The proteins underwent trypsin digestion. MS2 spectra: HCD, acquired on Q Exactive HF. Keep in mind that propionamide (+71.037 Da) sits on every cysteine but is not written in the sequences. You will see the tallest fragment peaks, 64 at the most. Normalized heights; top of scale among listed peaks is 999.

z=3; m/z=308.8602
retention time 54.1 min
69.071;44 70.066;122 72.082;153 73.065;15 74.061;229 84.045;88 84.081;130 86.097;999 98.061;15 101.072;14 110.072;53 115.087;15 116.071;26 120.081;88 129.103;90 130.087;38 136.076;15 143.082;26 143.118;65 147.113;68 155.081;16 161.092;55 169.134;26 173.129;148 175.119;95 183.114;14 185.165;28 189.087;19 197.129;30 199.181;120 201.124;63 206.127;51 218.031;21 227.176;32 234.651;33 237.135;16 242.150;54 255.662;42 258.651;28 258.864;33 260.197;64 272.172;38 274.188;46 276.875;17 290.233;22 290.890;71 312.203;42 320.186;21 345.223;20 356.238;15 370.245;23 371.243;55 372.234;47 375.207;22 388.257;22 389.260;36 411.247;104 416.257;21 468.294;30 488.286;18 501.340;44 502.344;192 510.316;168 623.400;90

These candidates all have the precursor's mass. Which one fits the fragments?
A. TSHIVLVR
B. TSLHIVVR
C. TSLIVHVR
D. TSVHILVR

The answer is TSLIVHVR, option C. Matched b and y fragment ions: 3 for A, 5 for B, 9 for C and 3 for D.

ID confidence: 99%
Identified fragments: 72.082 [imm(V)] | 74.061 [a1] | 86.097 [imm(L/I)] | 110.072 [imm(H)] | 161.092 [a2] | 173.129 [internal SL-CO] | 175.119 [y1] | 183.114 [internal SL-H2O] | 189.087 [b2] | 199.181 [internal LI-CO] | 201.124 [internal SL] | 206.127 [y3 2+] | 227.176 [internal LI] | 237.135 [internal VH] | 255.662 [y4 2+] | 274.188 [y2] | 312.203 [y5 2+] | 411.247 [y3] | 510.316 [y4] | 623.400 [y5]